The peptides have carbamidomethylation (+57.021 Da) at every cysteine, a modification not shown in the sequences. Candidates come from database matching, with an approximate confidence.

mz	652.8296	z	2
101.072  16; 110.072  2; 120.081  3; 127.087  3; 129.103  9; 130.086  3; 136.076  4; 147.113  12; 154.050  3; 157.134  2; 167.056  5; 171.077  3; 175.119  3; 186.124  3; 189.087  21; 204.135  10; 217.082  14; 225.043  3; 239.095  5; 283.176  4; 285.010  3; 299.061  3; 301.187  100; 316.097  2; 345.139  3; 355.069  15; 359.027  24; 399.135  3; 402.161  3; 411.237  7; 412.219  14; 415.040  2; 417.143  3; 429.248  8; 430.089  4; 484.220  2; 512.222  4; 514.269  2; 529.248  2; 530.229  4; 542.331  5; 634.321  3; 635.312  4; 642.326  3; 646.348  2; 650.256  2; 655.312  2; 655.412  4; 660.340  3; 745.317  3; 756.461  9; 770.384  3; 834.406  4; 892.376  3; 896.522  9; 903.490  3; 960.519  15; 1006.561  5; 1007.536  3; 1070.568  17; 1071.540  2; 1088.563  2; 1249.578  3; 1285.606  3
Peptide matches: {"SEQGM(ox)TLLQPGK": 0.50, "SEQGM(ox)TLIQPGK": 0.50}
I/L variants: identical fragment masses.
Observed mass: 1303.645 Da
Peak assignments (first sequence): {"immonium Q": 101.072, "y1-18": 129.103, "y1-17": 130.086, "y1": 147.113, "y2-18": 186.124, "a2": 189.087, "y2": 204.135, "b2": 217.082, "y3-18": 283.176, "y3": 301.187, "b3": 345.139, "b4": 402.161, "y4-18": 411.237, "y4-17": 412.219, "y4": 429.248, "y5": 542.331, "b6": 650.256, "y6": 655.412, "b7-18": 745.317, "y7": 756.461, "y9-64": 896.522, "y8": 903.490, "y9": 960.519, "y10-18": 1070.568, "y10-17": 1071.540, "y10": 1088.563}

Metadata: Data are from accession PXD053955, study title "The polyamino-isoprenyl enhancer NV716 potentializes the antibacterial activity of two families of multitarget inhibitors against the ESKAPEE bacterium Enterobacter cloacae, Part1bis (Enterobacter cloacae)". Species of origin: Enterobacter cloacae. Sample details: strain: ATCC 23355; material: cell lysate; extract: streptavidin enrichment of click-labelled proteins. Digestion: trypsin. Measurements were performed with Q Exactive Plus as the instrument. Where isotope peaks gave a fragment's charge, it was converted to its singly charged m/z.